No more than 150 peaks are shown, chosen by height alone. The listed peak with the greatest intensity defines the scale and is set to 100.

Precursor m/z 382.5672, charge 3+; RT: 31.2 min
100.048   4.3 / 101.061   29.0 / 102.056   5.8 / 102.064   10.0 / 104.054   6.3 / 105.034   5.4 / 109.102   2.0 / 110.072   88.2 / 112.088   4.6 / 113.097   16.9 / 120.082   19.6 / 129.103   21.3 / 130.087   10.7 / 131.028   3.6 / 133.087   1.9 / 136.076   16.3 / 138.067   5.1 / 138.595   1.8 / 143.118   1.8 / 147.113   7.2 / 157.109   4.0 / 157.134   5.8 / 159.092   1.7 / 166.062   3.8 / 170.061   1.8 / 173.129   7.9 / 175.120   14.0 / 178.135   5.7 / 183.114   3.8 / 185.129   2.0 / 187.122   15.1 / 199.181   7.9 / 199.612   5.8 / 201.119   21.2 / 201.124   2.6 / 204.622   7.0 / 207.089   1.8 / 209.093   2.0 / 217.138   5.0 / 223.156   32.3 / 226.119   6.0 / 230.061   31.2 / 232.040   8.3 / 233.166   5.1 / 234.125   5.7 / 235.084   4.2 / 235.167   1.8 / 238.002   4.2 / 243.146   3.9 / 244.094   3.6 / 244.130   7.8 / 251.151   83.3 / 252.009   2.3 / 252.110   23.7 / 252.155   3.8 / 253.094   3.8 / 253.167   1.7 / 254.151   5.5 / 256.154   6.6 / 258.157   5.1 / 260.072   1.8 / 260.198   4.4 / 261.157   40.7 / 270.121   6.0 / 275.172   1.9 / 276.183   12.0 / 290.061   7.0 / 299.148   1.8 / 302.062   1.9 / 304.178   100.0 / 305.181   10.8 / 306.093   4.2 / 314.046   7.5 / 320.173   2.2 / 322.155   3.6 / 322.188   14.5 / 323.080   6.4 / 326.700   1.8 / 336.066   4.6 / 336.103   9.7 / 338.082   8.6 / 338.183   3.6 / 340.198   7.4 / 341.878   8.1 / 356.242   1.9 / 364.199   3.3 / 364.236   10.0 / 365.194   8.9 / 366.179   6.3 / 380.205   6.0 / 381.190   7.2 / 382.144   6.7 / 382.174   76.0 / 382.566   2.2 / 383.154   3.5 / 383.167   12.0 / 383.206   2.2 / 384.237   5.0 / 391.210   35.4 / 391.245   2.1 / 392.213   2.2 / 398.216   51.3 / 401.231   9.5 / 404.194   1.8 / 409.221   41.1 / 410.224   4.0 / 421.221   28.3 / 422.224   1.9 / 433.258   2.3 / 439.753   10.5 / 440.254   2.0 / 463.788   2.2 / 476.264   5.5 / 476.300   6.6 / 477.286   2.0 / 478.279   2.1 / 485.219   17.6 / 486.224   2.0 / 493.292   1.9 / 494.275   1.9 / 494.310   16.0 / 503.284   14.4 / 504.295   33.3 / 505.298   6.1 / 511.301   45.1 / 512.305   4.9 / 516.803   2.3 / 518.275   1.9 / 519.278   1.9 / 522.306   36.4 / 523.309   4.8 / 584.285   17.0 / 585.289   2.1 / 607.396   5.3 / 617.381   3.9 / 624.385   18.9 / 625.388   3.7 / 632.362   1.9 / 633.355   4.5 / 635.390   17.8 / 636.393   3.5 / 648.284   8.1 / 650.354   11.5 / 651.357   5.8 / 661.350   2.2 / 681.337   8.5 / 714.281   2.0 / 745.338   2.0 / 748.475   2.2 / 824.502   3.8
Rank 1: HLASLLLHNK
Confidence: 99%
Elemental formula: C52H88N16O13 | Calculated mass: 1144.6717 Da | Intensity explained: 54% | Bonds covered: 8 of 9 | Species: Homo sapiens | Neutral mass: 1144.680 Da | Order not fixed by the main ion series: H1-L2
What each peak is:
  147.113 y_1
  261.157 y_2
  398.216 y_3
  199.612 y_3^2
  511.301 y_4
  256.154 y_4^2
  624.385 y_5
  824.502 y_7
  251.151 b_2
  322.188 b_3
  409.221 b_4
  522.306 b_5
  635.390 b_6
  748.475 b_7
  129.103 y_1-H2O
  130.087 y_1-NH3
  243.146 y_2-H2O
  244.130 y_2-NH3
  380.205 y_3-H2O
  493.292 y_4-H2O
  494.275 y_4-NH3
  304.178 b_3-H2O
  391.210 b_4-H2O
  504.295 b_5-H2O
  617.381 b_6-H2O
  223.156 a_2
  494.310 a_5
  607.396 a_6
  382.566 prec^3
  157.134 int. LA-CO
  173.129 int. SL-CO
  183.114 int. SL-H2O
  185.129 int. LA
  201.124 int. SL
  252.110 int. HN
  364.236 int. LLH
  365.194 int. LHN
  478.279 int. LLHN
  110.072 imm H
  252.155 b_2 M+1
  305.181 b_3-H2O M+1
  392.213 b_4-H2O M+1
  410.224 b_4 M+1
  505.298 b_5-H2O M+1
  512.305 y_4 M+1
  523.309 b_5 M+1
  625.388 y_5 M+1
  636.393 b_6 M+1

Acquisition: Taxonomy: Homo sapiens. Sample conditions: strain: HEK293; material: cells; fraction: 12. Digestion of the proteins employed trypsin. Peptides were fragmented with HCD.